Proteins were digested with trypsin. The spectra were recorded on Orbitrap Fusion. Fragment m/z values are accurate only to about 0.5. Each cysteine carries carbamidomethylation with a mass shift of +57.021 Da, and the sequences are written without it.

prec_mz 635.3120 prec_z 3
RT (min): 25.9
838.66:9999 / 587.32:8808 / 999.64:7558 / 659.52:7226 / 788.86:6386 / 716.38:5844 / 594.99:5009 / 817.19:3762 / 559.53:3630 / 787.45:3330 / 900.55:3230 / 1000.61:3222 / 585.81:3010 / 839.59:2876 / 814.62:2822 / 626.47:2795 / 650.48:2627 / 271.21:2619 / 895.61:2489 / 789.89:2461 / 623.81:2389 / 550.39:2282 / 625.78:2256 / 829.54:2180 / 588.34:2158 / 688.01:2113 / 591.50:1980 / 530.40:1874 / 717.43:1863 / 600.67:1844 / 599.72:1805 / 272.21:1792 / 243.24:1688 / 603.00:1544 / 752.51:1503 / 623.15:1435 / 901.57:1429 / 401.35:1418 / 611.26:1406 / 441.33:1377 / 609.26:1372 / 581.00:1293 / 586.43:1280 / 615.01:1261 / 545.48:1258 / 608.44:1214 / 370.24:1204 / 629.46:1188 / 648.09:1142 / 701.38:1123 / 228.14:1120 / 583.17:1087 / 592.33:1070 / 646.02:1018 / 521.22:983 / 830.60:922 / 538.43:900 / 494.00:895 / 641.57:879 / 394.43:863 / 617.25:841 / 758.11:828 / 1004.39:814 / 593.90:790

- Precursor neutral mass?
  By the relation M = (m/z − 1.00728) × 3, M is 1902.914 Da.

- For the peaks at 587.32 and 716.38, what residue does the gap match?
  With a residue mass of 129.04, glutamate (E) matches the gap of 129.06.

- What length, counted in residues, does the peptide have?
  Its length is 17 residues.

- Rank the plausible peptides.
  IYLSHMGTTLAEGEEPR [very high, 99%]

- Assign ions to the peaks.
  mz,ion
401.35,y3
530.40,y4
587.32,y5
716.38,y6
787.45,y7
394.43,y7++
900.55,y8
646.02,y12++
758.11,y14++
814.62,y15++
559.53,b10++
594.99,b11++
659.52,b12++
688.01,b13++
752.51,b14++
817.19,b15++
494.00,b9-H2O++
585.81,b11-H2O++
629.46,prec-H2O+++
588.34,y5 isotope
717.43,y6 isotope
901.57,y8 isotope

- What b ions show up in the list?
  b10, b11, b12, b13, b14 and b15.

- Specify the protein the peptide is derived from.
  Secondary thiamine-phosphate synthase enzyme YjbQ (B2M23_00690, A0AAC9W1R0), residues 124 to 140 (other genes whose proteins hold it: 1).